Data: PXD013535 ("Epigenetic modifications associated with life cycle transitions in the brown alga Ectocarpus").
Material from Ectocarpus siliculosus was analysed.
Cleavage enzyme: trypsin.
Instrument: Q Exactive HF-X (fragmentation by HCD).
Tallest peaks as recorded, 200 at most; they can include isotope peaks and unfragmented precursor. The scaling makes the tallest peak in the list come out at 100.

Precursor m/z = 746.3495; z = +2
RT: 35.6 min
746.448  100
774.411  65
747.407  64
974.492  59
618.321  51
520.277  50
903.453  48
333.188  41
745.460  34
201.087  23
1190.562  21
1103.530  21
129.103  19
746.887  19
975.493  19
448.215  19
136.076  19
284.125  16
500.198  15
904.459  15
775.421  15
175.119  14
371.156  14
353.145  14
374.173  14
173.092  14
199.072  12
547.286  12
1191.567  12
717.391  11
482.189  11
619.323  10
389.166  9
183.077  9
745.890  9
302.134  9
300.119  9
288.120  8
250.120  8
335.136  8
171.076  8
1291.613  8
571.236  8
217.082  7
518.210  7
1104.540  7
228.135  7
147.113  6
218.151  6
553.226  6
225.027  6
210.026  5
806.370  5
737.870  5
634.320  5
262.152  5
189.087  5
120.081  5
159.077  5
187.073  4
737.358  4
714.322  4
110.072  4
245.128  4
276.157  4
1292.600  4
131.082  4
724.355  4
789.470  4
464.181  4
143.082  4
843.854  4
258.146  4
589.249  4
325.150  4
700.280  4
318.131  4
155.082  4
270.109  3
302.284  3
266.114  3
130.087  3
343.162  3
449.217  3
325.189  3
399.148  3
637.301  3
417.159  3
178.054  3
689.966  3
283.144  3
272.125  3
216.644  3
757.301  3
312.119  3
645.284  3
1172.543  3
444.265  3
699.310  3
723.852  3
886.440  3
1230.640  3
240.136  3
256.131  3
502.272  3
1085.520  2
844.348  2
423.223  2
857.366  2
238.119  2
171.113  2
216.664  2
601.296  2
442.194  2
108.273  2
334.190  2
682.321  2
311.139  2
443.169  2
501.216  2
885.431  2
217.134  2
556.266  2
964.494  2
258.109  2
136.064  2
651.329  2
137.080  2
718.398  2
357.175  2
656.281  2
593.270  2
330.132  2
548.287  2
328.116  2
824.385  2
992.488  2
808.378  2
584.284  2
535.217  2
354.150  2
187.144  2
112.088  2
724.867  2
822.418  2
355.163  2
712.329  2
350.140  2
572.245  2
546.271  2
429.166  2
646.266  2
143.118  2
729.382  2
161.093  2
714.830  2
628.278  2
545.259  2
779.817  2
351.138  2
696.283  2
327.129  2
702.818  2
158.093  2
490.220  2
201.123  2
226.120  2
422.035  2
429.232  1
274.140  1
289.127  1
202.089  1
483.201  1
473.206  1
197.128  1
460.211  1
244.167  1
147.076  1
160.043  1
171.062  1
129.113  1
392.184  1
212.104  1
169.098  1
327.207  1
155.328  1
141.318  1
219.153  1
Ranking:
1) EATSEAEGVAVDGTR - 99%
Chemical formula: C59H98N18O27 | Theoretical neutral mass: 1490.6849 Da | Protein: Uncharacterized protein (Esi_0179_0035, D7FND7) | Measured neutral mass: 1490.684 Da
Fragment ions: 175.119 [y1] | 333.188 [y3] | 448.215 [y4] | 547.286 [y5] | 618.321 [y6] | 717.391 [y7] | 774.411 [y8] | 903.453 [y9] | 974.492 [y10] | 1103.530 [y11] | 1190.562 [y12] | 1291.613 [y13] | 201.087 [b2] | 302.134 [b3] | 389.166 [b4] | 518.210 [b5] | 589.249 [b6] | 158.093 [y1-NH3] | 601.296 [y6-NH3] | 1085.520 [y11-H2O] | 637.301 [y13-H2O^2+] | 183.077 [b2-H2O] | 284.125 [b3-H2O] | 371.156 [b4-H2O] | 500.198 [b5-H2O] | 571.236 [b6-H2O] | 700.280 [b7-H2O] | 757.301 [b8-H2O] | 173.092 [a2] | 274.140 [a3] | 131.082 [internal GT-CO] | 143.118 [internal VA-CO] | 159.077 [internal GT] | 161.093 [internal TS-CO] | 171.076 [internal TS-H2O] | 171.113 [internal VA] | 187.073 [internal EG] | 189.087 [internal TS] | 199.072 [internal SE-H2O] | 217.082 [internal SE] | 228.135 [internal GVA] | 258.109 [internal AEG] | 270.109 [internal SEA-H2O] | 272.125 [internal VDG] | 288.120 [internal SEA] | 300.119 [internal TSE-H2O] | 312.119 [internal EAE-H2O] | 318.131 [internal TSE] | 330.132 [internal EAE] | 343.162 [internal AVDG] | 357.175 [internal AEGV] | 417.159 [internal SEAE] | 112.088 [Imm-R-NH3] | 129.113 [Imm-R] | 202.089 [b2 13C] | 334.190 [y3 13C] | 449.217 [y4 13C] | 548.287 [y5 13C] | 619.323 [y6 13C] | 718.398 [y7 13C] | 775.421 [y8 13C] | 904.459 [y9 13C] | 975.493 [y10 13C] | 1104.540 [y11 13C] | 1191.567 [y12 13C]